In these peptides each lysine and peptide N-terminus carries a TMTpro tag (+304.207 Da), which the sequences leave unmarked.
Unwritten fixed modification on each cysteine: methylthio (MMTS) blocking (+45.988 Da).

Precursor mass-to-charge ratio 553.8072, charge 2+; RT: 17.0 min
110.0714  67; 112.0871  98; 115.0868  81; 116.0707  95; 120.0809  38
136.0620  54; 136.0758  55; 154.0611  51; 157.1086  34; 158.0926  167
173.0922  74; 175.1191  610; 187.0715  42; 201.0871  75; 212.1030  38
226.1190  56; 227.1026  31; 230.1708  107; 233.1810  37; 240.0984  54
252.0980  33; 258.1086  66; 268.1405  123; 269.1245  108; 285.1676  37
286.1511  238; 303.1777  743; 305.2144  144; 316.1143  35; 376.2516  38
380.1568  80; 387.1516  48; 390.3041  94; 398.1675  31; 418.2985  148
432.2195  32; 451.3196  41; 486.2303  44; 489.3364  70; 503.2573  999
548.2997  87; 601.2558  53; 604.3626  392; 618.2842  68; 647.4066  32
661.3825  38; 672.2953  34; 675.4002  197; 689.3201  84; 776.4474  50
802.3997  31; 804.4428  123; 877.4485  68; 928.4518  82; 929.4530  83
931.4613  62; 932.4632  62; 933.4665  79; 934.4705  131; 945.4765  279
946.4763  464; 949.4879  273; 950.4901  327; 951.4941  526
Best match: IADAEQR
Posterior probability: 99%
Alternatives: none close
Modified residues: only the fixed ones
Calculated monoisotopic mass: 1105.6052 Da
Mass error: -4.9 ppm
Cleavages seen: 6 of 6
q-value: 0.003
Observed mass: 1105.600 Da
Termini: one end was not made by the enzyme
Assignments: 503.2573 -> y4, 303.1777 -> y2, 175.1191 -> y1, 604.3626 -> b3, 286.1511 -> y2-NH3, 675.4002 -> b4, 158.0926 -> y1-NH3, 418.2985 -> b1, 305.2144 -> intact tag, 804.4428 -> b5, 112.0871 -> R-NH3 immonium, 390.3041 -> a1, 689.3201 -> y6, 201.0871 -> AE internal, 173.0922 -> AE-CO internal, 489.3364 -> b2, 618.2842 -> y5, 258.1086 -> EQ internal, 240.0984 -> EQ-H2O internal, 601.2558 -> y5-NH3, 776.4474 -> a5, 387.1516 -> ADAE internal, 486.2303 -> y4-NH3, 187.0715 -> AD internal, 285.1676 -> y2-H2O, 316.1143 -> DAE internal, 157.1086 -> y1-H2O, 672.2953 -> y6-NH3, 647.4066 -> a4, 432.2195 -> y3

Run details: The sample was obtained from Homo sapiens. Conditions of this sample: strain: LNCaP; material: nuclear lysate. Enzyme: trypsin. Setup: Orbitrap Exploris 480, HCD.